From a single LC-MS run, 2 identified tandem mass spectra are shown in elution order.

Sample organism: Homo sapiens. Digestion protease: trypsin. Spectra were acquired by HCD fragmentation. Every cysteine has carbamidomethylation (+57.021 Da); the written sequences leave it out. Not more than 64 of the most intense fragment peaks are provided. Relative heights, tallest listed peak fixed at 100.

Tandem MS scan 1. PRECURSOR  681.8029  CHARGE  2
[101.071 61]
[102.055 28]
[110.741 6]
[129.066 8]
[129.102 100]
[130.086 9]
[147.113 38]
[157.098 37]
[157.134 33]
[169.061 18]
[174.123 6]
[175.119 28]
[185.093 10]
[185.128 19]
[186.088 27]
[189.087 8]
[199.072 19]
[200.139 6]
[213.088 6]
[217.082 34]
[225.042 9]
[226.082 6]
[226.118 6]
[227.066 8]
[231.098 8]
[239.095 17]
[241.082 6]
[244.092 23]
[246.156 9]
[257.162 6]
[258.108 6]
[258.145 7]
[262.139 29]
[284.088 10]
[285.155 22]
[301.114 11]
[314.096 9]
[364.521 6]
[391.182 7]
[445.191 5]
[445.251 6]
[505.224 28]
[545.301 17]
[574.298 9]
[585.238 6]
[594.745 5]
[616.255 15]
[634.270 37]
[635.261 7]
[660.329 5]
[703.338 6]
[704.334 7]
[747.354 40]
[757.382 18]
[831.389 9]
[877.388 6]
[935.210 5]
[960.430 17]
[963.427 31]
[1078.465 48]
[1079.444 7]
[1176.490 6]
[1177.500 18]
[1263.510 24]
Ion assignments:
147.113 → y1 +K
262.139 → y2 +D
391.182 → y3 +Q(deam)
505.224 → y4 +N
634.270 → y5 +E
747.354 → y6 +L
963.427 → y8 +SE
1078.465 → y9 +D
157.098 → b2 +VG
285.155 → b3 +Q
616.255 → b6 +DSE
130.086 → y1-17
594.745 → y10-18^2+
129.102 → a2
257.162 → a3
186.088 → int. GQ
189.087 → int. SE-28
199.072 → int. SE-18
217.082 → int. SE
244.092 → int. QD
301.114 → int. GQD
445.191 → int. DSEL
101.071 → imm(Q)
102.055 → imm(E)
Peptide call: VGQDSELENQ(deam)DK [fairly high]
Monoisotopic mass: 1361.5947 Da; Explained intensity: 61%

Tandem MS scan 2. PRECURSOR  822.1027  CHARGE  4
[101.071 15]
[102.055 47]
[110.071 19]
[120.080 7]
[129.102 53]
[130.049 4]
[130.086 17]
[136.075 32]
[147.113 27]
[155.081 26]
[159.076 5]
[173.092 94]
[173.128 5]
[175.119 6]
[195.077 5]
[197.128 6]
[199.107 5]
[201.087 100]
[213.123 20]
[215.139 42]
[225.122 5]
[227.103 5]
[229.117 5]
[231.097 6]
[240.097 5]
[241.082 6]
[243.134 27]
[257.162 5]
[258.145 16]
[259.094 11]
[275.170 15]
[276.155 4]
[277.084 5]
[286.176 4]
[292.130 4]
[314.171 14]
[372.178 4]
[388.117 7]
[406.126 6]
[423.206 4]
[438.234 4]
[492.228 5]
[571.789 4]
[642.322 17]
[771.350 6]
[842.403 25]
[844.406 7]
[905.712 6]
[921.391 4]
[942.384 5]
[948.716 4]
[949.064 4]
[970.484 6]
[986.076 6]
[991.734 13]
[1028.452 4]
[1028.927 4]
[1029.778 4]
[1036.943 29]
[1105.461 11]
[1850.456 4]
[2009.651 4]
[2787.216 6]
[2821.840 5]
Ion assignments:
147.113 → y1 +K
275.170 → y2 +Q
438.234 → y3 +Y
642.322 → y5 +GF
842.403 → y7 +AE
970.484 → y8 +K
571.789 → y10^2+ +AT
1036.943 → y18^2+
1105.461 → y19^2+ +H
201.087 → b2 +AE
314.171 → b3 +L
129.102 → y1-18
130.086 → y1-17
257.162 → y2-18
258.145 → y2-17
173.092 → a2
286.176 → a3
215.139 → int. EL-28
225.122 → int. EL-18
229.117 → int. EV
231.097 → int. EE-28
241.082 → int. EE-18
243.134 → int. EL
259.094 → int. EE
277.084 → int. EM(ox)
292.130 → int. YQ
372.178 → int. ELE
388.117 → int. EEM(ox)-18
406.126 → int. EEM(ox)
101.071 → imm(Q)
102.055 → imm(E)
110.071 → imm(H)
120.080 → imm(F)
136.075 → imm(Y)
Peptide call: AELEEM(ox)EEVHPSDEEEEDATKAEGFYQK [fairly high]
Monoisotopic mass: 3284.3827 Da; Explained intensity: 78%